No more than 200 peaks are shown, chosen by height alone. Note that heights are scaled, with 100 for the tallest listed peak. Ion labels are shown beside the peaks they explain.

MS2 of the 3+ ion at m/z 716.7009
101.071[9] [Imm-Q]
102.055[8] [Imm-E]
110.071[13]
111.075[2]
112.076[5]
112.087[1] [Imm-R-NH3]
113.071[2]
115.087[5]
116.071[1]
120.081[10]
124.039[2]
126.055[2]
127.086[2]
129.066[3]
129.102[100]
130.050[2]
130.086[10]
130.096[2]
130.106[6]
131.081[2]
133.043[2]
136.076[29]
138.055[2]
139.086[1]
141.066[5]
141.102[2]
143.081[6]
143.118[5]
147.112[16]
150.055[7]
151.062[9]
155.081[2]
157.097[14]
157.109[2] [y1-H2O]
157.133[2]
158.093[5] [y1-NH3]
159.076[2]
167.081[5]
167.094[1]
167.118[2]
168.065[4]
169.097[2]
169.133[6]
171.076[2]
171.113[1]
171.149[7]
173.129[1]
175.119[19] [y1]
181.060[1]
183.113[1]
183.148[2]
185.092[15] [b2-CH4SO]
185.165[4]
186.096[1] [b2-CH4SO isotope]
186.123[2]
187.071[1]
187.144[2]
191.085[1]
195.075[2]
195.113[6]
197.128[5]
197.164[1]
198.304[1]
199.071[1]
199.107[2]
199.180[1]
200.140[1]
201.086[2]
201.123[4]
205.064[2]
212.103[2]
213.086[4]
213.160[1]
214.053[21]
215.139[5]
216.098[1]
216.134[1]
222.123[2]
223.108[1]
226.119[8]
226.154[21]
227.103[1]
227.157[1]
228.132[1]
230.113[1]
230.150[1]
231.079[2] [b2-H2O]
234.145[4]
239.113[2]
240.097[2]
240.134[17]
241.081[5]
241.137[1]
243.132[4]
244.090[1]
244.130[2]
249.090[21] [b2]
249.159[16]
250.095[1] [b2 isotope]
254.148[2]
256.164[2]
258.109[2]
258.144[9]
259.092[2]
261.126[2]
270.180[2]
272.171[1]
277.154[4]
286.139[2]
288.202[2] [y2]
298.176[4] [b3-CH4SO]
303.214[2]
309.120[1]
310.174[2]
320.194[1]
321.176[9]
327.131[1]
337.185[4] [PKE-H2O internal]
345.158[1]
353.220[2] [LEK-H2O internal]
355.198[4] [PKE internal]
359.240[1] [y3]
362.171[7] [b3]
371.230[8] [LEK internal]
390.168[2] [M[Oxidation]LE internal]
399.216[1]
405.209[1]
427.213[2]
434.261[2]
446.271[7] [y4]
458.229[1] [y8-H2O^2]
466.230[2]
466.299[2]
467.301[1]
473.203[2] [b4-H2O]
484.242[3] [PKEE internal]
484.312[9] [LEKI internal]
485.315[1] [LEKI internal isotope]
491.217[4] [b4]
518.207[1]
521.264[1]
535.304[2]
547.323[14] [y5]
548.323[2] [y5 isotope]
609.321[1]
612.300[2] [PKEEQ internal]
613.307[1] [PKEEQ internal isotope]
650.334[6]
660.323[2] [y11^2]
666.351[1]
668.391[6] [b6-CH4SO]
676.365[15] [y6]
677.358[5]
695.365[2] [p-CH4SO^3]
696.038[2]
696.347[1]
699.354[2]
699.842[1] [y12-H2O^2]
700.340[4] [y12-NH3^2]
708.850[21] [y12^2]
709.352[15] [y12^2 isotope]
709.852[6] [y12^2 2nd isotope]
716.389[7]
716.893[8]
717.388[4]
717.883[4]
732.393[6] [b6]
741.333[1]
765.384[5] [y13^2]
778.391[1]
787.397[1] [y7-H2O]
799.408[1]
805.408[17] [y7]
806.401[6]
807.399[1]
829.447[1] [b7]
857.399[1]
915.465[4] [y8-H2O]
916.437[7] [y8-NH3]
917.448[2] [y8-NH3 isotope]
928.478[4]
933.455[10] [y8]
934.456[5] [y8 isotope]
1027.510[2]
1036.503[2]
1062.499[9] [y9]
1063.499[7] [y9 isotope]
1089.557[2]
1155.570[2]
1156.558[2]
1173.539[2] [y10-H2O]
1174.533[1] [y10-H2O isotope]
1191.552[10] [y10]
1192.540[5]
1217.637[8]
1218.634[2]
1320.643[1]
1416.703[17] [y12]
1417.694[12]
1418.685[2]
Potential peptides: {"TM[Oxidation]LEKIPKEEQEETSAIR": "confident"}
Error: +1.3 ppm
Bond coverage: 16 of 17
From protein: Protein transport protein Sec24D (SEC24D, O94855)
Location: 467-484
Protein's organism: Homo sapiens
Observed mass: 2147.081 Da

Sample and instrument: Sample: Homo sapiens. Recorded for this sample: strain: HUVEC (primary human umbilical vein endothelial cells); material: endothelial cells; treatment: interleukin 1-beta; extract: cytoplasmic fraction; method: Q Exactive, data-dependent acquisition, label-free. Protease used: trypsin. How were the ions fragmented? By HCD.